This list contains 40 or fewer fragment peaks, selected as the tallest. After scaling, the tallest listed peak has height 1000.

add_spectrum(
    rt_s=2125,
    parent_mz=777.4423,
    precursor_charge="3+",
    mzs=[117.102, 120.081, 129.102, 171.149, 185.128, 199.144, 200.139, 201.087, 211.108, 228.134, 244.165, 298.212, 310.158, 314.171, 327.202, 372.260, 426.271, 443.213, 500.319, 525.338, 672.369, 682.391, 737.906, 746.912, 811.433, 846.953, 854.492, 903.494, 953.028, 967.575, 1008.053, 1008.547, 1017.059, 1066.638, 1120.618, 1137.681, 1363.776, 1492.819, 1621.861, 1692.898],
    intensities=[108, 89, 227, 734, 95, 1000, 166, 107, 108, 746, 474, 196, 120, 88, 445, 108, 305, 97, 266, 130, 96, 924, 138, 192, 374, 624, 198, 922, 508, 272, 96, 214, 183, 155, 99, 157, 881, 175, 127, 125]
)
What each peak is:
ion	m/z
y2	244.165
y3	372.260
y5	500.319
y6	854.492
y7	967.575
y8	1066.638
y9	1137.681
y11	1363.776
y11(2+)	682.391
y12	1492.819
y12(2+)	746.912
y13	1621.861
y13(2+)	811.433
y14	1692.898
y14(2+)	846.953
y15(2+)	903.494
y16(2+)	953.028
y17(2+)	1017.059
b2	199.144
b3	298.212
b4	426.271
b5	525.338
y1-H2O	129.102
y12-H2O(2+)	737.906
y17-H2O(2+)	1008.053
y17-NH3(2+)	1008.547
a2	171.149
internal LA	185.128
internal AK	200.139
internal AE	201.087
internal VQ	228.134
internal LAE	314.171
internal VVQ	327.202
internal LAEE	443.213
Leading candidate: VVVQVLAEEPEAVLK(+226.08)GAKPK - 0.90
Modifications: biotinylation on K15 | Molecular formula: C106H180N26O30S | Calculated mass: 2329.3079 Da | Precursor mass error: -1.2 ppm | Explained intensity: 95% | Source protein: Fatty acid synthase (FASN, P49327) | Protein's organism: Homo sapiens | Measured neutral mass: 2329.305 Da | Order not shown by the fragments: P10-E11, G16-A17, P19-K20

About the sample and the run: The biological material was derived from Homo sapiens. Digested with trypsin. The experiment used HCD for fragmentation.